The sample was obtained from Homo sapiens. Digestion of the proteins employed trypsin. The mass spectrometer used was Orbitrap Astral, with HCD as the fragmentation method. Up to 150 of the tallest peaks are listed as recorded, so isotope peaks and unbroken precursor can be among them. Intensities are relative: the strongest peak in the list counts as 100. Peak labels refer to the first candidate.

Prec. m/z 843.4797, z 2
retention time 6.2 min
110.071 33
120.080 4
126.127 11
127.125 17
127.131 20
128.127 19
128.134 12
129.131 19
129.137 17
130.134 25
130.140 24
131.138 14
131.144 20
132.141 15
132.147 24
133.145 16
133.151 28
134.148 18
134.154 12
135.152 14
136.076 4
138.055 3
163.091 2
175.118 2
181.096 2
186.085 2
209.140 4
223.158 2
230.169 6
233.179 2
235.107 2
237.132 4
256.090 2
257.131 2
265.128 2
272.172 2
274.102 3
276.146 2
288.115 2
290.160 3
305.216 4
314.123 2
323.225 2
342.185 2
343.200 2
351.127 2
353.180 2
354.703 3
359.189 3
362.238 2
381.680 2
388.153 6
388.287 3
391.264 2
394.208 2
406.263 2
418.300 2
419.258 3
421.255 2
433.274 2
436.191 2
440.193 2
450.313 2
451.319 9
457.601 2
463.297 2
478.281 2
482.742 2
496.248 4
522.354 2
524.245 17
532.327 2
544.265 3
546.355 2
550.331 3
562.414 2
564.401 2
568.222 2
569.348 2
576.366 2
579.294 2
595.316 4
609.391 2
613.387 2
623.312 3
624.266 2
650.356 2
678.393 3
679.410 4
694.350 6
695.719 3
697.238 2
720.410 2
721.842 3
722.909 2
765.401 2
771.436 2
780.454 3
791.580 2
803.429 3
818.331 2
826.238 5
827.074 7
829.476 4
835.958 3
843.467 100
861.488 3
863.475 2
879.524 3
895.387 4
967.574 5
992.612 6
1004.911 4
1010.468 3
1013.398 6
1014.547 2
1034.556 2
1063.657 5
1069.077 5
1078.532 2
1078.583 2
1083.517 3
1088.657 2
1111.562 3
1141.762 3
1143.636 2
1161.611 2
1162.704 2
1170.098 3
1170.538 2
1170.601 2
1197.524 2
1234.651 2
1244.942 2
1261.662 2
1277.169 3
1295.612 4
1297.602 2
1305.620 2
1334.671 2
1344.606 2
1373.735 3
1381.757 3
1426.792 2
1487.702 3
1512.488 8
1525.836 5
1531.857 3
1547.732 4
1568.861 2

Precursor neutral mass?
Using (m/z − 1.00728) × 2, the mass is 1684.945 Da.

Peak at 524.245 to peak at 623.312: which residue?
The observed gap, 99.067, agrees with the residue mass of valine (V), 99.068.

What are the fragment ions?
| m/z | ion |
|---|---|
| 110.071 | imm(H) |
| 126.127 | tag reporter |
| 127.125 | tag reporter |
| 127.131 | tag reporter |
| 128.127 | tag reporter |
| 128.134 | tag reporter |
| 129.131 | tag reporter |
| 129.137 | tag reporter |
| 130.134 | tag reporter |
| 130.140 | tag reporter |
| 131.138 | tag reporter |
| 131.144 | tag reporter |
| 132.141 | tag reporter |
| 132.147 | tag reporter |
| 133.145 | tag reporter |
| 133.151 | tag reporter |
| 134.148 | tag reporter |
| 134.154 | tag reporter |
| 135.152 | tag reporter |
| 256.090 | b3-H2O |
| 274.102 | b3 |
| 305.216 | tag ion |
| 421.255 | internal-IHVA |
| 451.319 | y1 |
| 496.248 | a5 |
| 524.245 | b5 |
| 532.327 | y8 2+ |
| 595.316 | a6 |
| 623.312 | b6 |
| 679.410 | y4 |
| 694.350 | b7 |
| 780.454 | y5 |
| 879.524 | y6 |
| 992.612 | y7 |
| 1063.657 | y8 |
| 1162.704 | y9 |

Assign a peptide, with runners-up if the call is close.
(+42.01)-SSGIHVALVTGGNK(+304.21) (99%)